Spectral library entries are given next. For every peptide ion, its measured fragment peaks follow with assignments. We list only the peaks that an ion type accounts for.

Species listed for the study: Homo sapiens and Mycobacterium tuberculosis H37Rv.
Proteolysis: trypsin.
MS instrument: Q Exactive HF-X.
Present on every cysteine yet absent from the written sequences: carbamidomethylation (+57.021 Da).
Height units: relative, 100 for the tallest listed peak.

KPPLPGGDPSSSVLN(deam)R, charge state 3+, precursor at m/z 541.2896
pk 155.081 9 <internal PG>
pk 157.097 16 <internal PS-CO>
pk 167.081 13 <internal PS-H2O>
pk 175.119 62 <y1>
pk 185.092 11 <internal PS>
pk 226.155 15 <b2>
pk 273.119 10 <y2-NH3>
pk 290.146 16 <y2>
pk 308.195 20 <internal PPL>
pk 327.130 40 <internal PGGD>
pk 403.229 59 <y3>
pk 430.726 47 <y8²⁺>
pk 436.291 40 <b4>
pk 502.298 29 <y4>
pk 589.330 46 <y5>
pk 658.352 12 <y6-H2O>
pk 676.361 63 <y6>
pk 762.413 100 <b8>
pk 763.398 66 <y7>
pk 860.448 25 <y8>
pk 1102.551 11 <b12-H2O>
P(correct): 0.99

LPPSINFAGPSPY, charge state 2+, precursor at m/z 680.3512
pk 120.081 19 <imm F>
pk 136.076 13 <imm Y>
pk 155.082 4 <internal GP>
pk 157.098 7 <internal PS-CO>
pk 183.149 9 <a2>
pk 185.092 6 <internal PS>
pk 211.145 7 <b2>
pk 279.134 100 <y2>
pk 377.218 7 <b4-H2O>
pk 395.230 7 <b4>
pk 509.272 5 <internal PPSIN>
pk 622.353 5 <b6>
pk 769.432 6 <b7>
pk 840.463 9 <b8>
pk 897.484 9 <b9>
P(correct): 0.99

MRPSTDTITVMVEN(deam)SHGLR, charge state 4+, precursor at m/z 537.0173
pk 102.055 37 <imm E>
pk 104.053 32 <imm M>
pk 110.072 21 <imm H>
pk 175.119 18 <y1>
pk 271.122 18 <b2-NH3>
pk 288.148 19 <b2>
pk 332.164 19 <internal TVM>
pk 342.674 13 <y6²⁺>
pk 345.224 18 <y3>
pk 395.181 18 <b7²⁺>
pk 398.190 26 <y7-H2O²⁺>
pk 407.195 16 <y7²⁺>
pk 456.730 26 <y8²⁺>
pk 482.283 16 <y4>
pk 522.251 34 <y9²⁺>
pk 569.315 60 <y5>
pk 684.342 71 <y6>
pk 688.308 81 <b6>
pk 771.345 41 <b7-H2O>
pk 789.356 91 <b7>
pk 813.385 100 <y7>
pk 874.445 18 <a8>
pk 902.440 20 <b8>
pk 912.454 48 <y8>
pk 985.477 24 <b9-H2O>
pk 1043.493 35 <y9>
P(correct): 0.99

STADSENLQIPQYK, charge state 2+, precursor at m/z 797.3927
pk 101.071 5 <imm Q>
pk 129.102 7 <y1-H2O>
pk 130.086 3 <y1-NH3>
pk 136.075 7 <imm Y>
pk 147.112 8 <y1>
pk 161.092 7 <a2>
pk 171.076 15 <b2-H2O>
pk 189.087 13 <b2>
pk 226.118 12 <internal PQ>
pk 242.113 8 <b3-H2O>
pk 288.118 3 <internal TAD>
pk 310.175 14 <y2>
pk 331.123 3 <internal SEN>
pk 356.192 3 <internal NLQ>
pk 357.139 3 <b4-H2O>
pk 375.151 4 <b4>
pk 389.181 7 <internal PQY>
pk 517.275 4 <y4-H2O>
pk 535.287 100 <y4>
pk 573.212 3 <b6-H2O>
pk 648.371 13 <y5>
pk 705.266 3 <b7>
pk 759.406 5 <y6-NH3>
pk 776.430 6 <y6>
pk 889.514 4 <y7>
pk 929.386 4 <b9-NH3>
pk 1003.554 8 <y8>
pk 1041.476 3 <b10-H2O>
pk 1219.626 6 <y10>
P(correct): 0.99